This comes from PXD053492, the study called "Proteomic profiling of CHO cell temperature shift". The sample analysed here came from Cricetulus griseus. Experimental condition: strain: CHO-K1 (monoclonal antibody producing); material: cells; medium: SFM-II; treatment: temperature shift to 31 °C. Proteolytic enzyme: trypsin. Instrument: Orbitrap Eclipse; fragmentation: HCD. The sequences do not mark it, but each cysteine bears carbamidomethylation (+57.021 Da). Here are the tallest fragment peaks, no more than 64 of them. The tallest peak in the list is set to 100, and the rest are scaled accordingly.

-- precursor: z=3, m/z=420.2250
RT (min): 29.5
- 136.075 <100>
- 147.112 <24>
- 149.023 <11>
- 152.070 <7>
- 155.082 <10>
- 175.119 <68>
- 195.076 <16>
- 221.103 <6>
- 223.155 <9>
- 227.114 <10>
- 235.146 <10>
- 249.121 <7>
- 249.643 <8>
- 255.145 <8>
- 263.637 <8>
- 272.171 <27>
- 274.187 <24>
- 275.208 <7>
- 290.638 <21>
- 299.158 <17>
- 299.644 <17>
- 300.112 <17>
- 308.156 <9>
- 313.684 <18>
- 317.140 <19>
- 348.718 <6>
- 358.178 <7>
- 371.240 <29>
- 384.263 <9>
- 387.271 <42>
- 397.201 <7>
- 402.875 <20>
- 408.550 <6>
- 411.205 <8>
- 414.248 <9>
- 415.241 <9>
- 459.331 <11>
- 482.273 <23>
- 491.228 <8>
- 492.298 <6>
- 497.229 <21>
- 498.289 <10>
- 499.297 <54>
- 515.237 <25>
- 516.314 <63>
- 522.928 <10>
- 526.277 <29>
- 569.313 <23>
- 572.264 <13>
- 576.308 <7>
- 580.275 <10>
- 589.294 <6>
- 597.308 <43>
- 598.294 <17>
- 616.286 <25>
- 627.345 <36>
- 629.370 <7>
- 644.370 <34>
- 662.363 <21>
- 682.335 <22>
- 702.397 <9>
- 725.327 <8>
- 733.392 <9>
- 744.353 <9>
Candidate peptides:
1. SRPGQAYQVPR | 99%
Mods: none; Formula: C54H87N19O16; Calculated mass: 1257.6578 Da; Error: -3.7 ppm; Backbone bonds with an ion: 6 of 10
Marked peaks: 136.08 = imm Y, 175.12 = y1, 227.11 = b2-NH3, 255.15 = y2-NH3, 263.64 = b5²⁺, 272.17 = y2, 299.16 = b6²⁺, 371.24 = y3, 482.27 = y4-NH3, 499.30 = y4, 526.28 = b5, 569.31 = a6, 580.28 = b6-NH3, 597.31 = b6, 662.36 = y5, 733.39 = y6